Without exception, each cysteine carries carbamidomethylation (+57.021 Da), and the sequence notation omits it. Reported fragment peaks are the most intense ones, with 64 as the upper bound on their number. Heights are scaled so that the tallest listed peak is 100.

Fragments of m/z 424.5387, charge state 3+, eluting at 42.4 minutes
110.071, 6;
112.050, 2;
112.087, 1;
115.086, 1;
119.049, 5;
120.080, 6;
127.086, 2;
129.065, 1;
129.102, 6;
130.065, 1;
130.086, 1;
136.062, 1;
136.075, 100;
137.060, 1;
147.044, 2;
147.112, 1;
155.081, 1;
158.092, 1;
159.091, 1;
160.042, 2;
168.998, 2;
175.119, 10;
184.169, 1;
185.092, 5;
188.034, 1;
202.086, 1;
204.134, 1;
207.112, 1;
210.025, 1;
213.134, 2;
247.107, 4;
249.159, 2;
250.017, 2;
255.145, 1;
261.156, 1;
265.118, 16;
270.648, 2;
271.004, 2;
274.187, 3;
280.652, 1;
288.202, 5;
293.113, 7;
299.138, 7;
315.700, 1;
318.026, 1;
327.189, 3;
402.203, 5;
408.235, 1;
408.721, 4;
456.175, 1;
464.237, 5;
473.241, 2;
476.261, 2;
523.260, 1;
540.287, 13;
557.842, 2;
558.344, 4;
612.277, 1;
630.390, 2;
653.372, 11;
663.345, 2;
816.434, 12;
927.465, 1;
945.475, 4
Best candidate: YYEYLDHLR
Estimated confidence: very strong, 99%
Also possible: nothing close
Modifications: none; Chemical formula: C60H82N14O17; Calculated mass: 1270.5982 Da; Error: -3.1 ppm; Intensity explained: 72%; Bonds covered: 7 of 8; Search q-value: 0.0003; Neutral mass: 1270.594 Da
Peak identities:
m/z 136.08: Y immonium
m/z 265.12: int. YE-CO
m/z 540.29: y4
m/z 816.43: y6
m/z 653.37: y5
m/z 175.12: y1
m/z 299.14: a2
m/z 293.11: int. YE
m/z 110.07: H immonium
m/z 464.24: y7-H2O²⁺
m/z 288.20: y2
m/z 945.48: y7
m/z 408.72: y6²⁺
m/z 327.19: y5²⁺
m/z 270.65: y4²⁺
m/z 213.13: y3²⁺
m/z 473.24: y7²⁺
m/z 112.09: R-NH3 immonium
m/z 927.47: y7-H2O
m/z 408.24: y3-NH3
m/z 456.18: b3
m/z 158.09: y1-NH3
m/z 523.26: y4-NH3

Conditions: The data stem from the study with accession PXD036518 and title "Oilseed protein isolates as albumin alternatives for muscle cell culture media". Sample details: organism: Brassica napus; material: rapeseed protein isolate; extract: alkaline extraction, acid precipitation, soluble at pH 7.2, ultrafiltration 3 kDa. The enzyme used for digestion was trypsin. Fragment spectra were generated by HCD and measured on Orbitrap Exploris 480.